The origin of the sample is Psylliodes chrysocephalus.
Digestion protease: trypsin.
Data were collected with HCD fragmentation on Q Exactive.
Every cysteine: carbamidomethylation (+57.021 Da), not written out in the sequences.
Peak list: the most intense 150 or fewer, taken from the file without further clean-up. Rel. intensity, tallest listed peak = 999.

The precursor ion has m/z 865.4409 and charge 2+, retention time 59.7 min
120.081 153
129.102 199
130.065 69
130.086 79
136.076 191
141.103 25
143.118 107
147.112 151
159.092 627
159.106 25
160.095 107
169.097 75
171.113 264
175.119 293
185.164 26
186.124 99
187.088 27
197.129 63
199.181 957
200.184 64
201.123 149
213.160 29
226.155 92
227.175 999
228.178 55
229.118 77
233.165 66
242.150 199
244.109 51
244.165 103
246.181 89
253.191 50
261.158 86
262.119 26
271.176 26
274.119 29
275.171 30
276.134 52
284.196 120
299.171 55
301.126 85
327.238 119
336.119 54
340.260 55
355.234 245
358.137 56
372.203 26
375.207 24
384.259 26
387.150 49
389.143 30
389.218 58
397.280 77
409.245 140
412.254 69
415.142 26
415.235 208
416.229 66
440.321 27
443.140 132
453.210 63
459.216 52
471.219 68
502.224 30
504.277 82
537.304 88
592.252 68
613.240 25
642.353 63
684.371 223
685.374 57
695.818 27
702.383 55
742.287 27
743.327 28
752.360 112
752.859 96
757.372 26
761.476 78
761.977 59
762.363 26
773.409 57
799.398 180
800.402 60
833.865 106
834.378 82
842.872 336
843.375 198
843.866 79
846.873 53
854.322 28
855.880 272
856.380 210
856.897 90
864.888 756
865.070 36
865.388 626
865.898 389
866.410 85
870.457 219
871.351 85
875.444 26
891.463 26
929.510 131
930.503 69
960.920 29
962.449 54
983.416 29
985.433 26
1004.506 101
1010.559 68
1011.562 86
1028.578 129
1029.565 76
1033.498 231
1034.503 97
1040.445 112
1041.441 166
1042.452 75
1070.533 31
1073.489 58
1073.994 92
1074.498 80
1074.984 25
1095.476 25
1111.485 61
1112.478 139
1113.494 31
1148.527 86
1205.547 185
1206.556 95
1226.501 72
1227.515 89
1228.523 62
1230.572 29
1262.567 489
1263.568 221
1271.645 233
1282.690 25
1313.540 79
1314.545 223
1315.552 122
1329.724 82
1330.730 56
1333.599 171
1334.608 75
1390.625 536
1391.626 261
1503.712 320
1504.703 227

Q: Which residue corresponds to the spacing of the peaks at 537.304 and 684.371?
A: It works out to 147.067, which fits phenylalanine (F) (residue mass 147.068).

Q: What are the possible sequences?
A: IILGAGGDYADFQYVK
Certainty: 0.99

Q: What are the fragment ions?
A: b2 = 227.175, a2 = 199.181, y13 = 1390.625, y11 = 1262.567, y14 = 1503.712, int(LG) = 171.113, y13 M+1 = 1391.626, int(ILGA) = 355.234, y8 = 1033.498, y14 M+1 = 1504.703, y5 = 684.371, y11 M+1 = 1263.568, int(LGA) = 242.150, y1-H2O = 129.102, immonium Y = 136.076, y10 = 1205.547, y6 = 799.398, y12 = 1333.599, immonium F = 120.081, y1 = 147.112, y3 = 409.245, int(ILG) = 284.196, y14 2+ = 752.360, int(LG-CO) = 143.118, y8 M+1 = 1034.503, y14 2+ M+1 = 752.859, y10 M+1 = 1206.556, y2 = 246.181, y4 = 537.304, y9 = 1148.527, y1-NH3 = 130.086, b4 = 397.280, y12 M+1 = 1334.608, a2 M+1 = 200.184, y6 M+1 = 800.402, y5 M+1 = 685.374, b2 M+1 = 228.178, int(LGAG) = 299.171, b3 = 340.260, int(GDY) = 336.119, int(FQ) = 276.134, y13 2+ = 695.818

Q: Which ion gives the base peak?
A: m/z 227.175: b2, the first 2 residues (II), charge 1+.